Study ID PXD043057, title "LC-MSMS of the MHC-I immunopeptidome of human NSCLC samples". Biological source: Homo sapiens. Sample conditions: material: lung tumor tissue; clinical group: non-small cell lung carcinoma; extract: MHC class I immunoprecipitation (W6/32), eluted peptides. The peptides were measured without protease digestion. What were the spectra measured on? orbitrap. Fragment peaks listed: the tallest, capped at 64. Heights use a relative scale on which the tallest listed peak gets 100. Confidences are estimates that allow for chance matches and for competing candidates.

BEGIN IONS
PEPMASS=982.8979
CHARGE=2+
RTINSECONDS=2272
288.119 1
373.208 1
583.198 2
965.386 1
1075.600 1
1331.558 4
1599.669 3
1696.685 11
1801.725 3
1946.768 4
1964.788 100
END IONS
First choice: YSDRSSGGSYRDSYDSY
P(correct): 0.90
Elemental formula: C82H113N23O34
Theoretical neutral mass: 1963.7820 Da
Mass error: -0.4 ppm
Matched intensity: 91%
Bonds covered: 4 of 16
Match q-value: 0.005
Protein: Cold-inducible RNA-binding protein (CIRBP, Q14011)
Species: Homo sapiens
Neutral mass: 1963.781 Da
Order not shown by the fragments: S2-D3, R4-D12, S13-D15, S16-Y17
Peak labels:
1331.558  b12
1599.669  y14
1696.685  b15
1801.725  y16
1964.788  precursor